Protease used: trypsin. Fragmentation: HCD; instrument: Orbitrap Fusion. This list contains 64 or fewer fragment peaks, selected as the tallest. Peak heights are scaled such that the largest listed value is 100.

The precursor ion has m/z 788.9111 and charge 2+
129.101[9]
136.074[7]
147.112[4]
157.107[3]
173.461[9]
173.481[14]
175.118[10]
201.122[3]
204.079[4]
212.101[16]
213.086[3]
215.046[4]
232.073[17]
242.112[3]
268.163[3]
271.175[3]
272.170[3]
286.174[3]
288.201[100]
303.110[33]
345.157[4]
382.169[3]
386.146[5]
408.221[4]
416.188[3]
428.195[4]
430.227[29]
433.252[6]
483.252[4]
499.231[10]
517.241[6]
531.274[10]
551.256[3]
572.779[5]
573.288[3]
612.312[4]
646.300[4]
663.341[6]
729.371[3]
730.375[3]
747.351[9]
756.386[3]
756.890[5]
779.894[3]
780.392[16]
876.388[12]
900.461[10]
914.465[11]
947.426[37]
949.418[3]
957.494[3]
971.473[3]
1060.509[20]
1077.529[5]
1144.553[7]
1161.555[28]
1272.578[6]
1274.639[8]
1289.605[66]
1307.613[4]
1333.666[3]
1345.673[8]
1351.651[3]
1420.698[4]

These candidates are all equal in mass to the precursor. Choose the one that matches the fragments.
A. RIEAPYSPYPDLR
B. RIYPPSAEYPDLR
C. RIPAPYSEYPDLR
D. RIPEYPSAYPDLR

B, namely RIYPPSAEYPDLR.

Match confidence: secure, 99%
Fragment annotation: 136.074: Y immonium, 157.107: y1-H2O, 175.118: y1, 213.086: internal-PD, 271.175: y2-NH3, 288.201: y2, 433.252: b3, 483.252: y4-NH3, 572.779: y10++, 663.341: y5, 779.894: parent-H2O++, 780.392: parent-NH3++, 914.465: b8, 1060.509: b9-NH3, 1077.529: b9, 1144.553: y10, 1272.578: b11-NH3, 1289.605: b11, 1307.613: y11, 1420.698: y12
Probably mixed in: AC[Carbamidomethyl]ALTIAETDTPGEK, charge 2, m/z 788.88; its peaks: 147.112: y1, 232.073: b2, 303.110: b3, 430.227: y4, 517.241: b5, 531.274: y5, 646.300: y6, 876.388: y8, 947.426: y9, 1161.555: y11, 1274.639: y12, 1345.673: y13